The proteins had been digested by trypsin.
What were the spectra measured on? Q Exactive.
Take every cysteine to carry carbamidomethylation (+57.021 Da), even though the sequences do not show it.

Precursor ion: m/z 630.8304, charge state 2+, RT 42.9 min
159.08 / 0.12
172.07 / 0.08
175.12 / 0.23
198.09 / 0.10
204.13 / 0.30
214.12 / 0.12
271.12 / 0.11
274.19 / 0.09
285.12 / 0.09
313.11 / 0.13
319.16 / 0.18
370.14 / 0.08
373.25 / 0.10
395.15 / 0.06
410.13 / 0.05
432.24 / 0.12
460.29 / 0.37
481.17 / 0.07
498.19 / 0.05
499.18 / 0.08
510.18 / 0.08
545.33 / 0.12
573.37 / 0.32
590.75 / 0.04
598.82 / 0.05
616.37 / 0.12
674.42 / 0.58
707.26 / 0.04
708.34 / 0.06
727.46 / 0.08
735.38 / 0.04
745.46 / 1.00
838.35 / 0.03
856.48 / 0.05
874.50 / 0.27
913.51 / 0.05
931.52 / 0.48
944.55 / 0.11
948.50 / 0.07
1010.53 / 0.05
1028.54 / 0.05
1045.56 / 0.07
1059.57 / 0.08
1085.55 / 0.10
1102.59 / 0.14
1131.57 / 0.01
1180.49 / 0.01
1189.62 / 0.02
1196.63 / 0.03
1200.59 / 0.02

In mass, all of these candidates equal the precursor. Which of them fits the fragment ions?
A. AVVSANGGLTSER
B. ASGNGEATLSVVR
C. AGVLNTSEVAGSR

Candidate B: ASGNGEATLSVVR. Counting the matched b and y ions gives 2 for A, 13 for B and 2 for C.

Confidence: 0.99
Fragment ions: b2 159.08; internal GN 172.07; y1 175.12; b3-18 198.09; y2 274.19; b4-17 313.11; b5-17 370.14; y3 373.25; y4 460.29; b6-18 498.19; b6-17 499.18; y5 573.37; y6 674.42; y7 745.46; y8-18 856.48; y8 874.50; y9-18 913.51; y9 931.52; y10-17 1028.54; y10 1045.56; y11-17 1085.55; y11 1102.59; y12 1189.62